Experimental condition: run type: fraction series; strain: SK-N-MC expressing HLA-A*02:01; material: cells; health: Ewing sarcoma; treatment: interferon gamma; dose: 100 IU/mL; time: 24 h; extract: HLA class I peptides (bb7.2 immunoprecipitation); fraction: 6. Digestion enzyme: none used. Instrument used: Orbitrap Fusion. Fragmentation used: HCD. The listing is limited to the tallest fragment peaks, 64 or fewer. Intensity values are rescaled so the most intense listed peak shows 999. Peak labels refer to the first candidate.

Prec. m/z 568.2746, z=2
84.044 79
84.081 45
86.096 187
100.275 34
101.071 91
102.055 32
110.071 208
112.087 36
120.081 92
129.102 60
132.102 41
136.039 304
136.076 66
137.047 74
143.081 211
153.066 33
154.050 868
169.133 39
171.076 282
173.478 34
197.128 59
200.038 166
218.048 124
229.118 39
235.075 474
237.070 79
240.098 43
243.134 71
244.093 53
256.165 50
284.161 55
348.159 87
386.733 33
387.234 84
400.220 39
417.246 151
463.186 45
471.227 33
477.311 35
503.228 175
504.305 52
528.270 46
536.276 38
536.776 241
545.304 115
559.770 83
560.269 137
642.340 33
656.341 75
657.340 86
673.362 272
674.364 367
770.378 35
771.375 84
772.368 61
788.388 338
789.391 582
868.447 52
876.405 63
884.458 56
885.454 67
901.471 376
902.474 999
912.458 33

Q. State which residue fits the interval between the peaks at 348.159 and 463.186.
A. That is a gap of 115.027, so it matches aspartate (D) (residue mass 115.027).

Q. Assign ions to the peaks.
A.
ion	m/z
y1	132.102
y3	417.246
y4	545.304
y5	673.362
y6	788.388
y7	901.471
b2	235.075
b3	348.159
b4	463.186
y2-H2O	243.134
y3-NH3	400.220
y5-NH3	656.341
y6-H2O	770.378
b2-CH4SO	171.076
b3-CH4SO	284.161
parent-CH4SO 2+	536.276
immonium E-H2O	84.044
immonium L/I	86.096
immonium Q	101.071
immonium E	102.055
immonium R-NH3	112.087

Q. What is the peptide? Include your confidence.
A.
  SM(ox)LDQQREL: 0.99

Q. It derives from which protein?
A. Bromodomain-containing protein 4 (BRD4, O60885), residues 1319 to 1327.

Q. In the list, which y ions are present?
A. y1, y3, y4, y5, y6 and y7.

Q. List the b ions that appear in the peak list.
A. b2, b3 and b4.